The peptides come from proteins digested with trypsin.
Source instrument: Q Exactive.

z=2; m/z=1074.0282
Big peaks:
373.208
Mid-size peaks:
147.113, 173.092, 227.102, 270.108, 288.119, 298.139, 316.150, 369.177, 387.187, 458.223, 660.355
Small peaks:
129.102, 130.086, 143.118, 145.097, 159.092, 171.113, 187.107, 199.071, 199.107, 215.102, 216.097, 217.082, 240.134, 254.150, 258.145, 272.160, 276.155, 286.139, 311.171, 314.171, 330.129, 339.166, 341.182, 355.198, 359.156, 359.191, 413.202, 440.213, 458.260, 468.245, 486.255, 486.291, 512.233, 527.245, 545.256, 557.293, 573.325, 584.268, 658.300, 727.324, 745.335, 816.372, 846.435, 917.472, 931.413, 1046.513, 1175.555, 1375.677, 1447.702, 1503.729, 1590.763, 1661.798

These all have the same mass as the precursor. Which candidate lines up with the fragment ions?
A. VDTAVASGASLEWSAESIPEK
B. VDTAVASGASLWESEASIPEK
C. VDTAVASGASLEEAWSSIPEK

C, peptide VDTAVASGASLEEAWSSIPEK. Matched b and y ion counts: 16 for A, 15 for B and 18 for C.

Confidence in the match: secure, 99%
Annotation: 147.113 y1 | 276.155 y2 | 373.208 y3 | 486.291 y4 | 573.325 y5 | 660.355 y6 | 846.435 y7 | 917.472 y8 | 1046.513 y9 | 1175.555 y10 | 1375.677 y12 | 1503.729 y14 | 1590.763 y15 | 215.102 b2 | 316.150 b3 | 387.187 b4 | 486.255 b5 | 557.293 b6 | 129.102 y1-H2O | 130.086 y1-NH3 | 258.145 y2-H2O | 355.198 y3-H2O | 298.139 b3-H2O | 369.177 b4-H2O | 468.245 b5-H2O | 187.107 a2 | 359.191 a4 | 458.260 a5 | 143.118 AV-CO internal | 145.097 TA-CO internal | 171.113 AV internal | 173.092 TA internal | 199.071 DT-H2O internal | 199.107 PE-CO internal | 216.097 ASG internal | 217.082 DT internal | 227.102 PE internal | 254.150 TAV-H2O internal | 270.108 DTA-H2O internal | 272.160 TAV internal | 288.119 DTA internal | 330.129 EEA internal | 159.092 immonium W